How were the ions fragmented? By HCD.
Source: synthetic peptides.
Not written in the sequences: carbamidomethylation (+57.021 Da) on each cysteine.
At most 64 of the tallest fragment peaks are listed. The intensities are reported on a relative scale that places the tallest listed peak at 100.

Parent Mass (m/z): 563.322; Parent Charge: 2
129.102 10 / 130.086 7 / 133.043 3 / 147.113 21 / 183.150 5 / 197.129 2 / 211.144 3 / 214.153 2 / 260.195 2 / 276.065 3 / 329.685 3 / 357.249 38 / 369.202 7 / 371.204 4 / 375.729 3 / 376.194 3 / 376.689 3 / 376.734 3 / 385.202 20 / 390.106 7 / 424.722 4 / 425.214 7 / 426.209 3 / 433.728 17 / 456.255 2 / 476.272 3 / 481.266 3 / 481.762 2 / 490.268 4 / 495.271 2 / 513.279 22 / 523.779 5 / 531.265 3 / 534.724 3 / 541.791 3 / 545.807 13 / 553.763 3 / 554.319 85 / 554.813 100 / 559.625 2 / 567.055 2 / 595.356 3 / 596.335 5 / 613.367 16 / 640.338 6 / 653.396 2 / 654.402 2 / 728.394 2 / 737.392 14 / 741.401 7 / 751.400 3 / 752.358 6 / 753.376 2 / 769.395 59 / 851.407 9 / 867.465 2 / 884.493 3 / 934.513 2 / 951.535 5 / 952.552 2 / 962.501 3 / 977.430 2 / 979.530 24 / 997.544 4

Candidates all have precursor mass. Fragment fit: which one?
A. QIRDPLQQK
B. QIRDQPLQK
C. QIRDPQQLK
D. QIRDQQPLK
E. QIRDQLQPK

Choice D, QIRDQQPLK.

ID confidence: 99%
Fragment ions: 129.102 [y1-H2O], 130.086 [y1-NH3], 147.113 [y1], 183.150 [PL-CO internal], 211.144 [PL internal], 214.153 [a2], 260.195 [y2], 357.249 [y3], 376.194 [b6-H2O++], 376.689 [b6-NH3++], 385.202 [b6++], 424.722 [b7-H2O++], 425.214 [b7-NH3++], 433.728 [b7++], 481.266 [b8-H2O++], 490.268 [b8++], 495.271 [b4-H2O], 513.279 [b4], 554.319 [p-H2O++], 554.813 [p-NH3++], 596.335 [y5-NH3], 613.367 [y5], 728.394 [y6], 741.401 [a6], 769.395 [b6], 867.465 [y7-NH3], 884.493 [y7], 951.535 [a8], 962.501 [b8-NH3], 979.530 [b8]
Probable co-eluting peptide: CDNPPSPSPR/2 at m/z 563.75, with 276.065 [b2], 390.106 [b3], 456.255 [y4], 640.338 [y6], 737.392 [y7]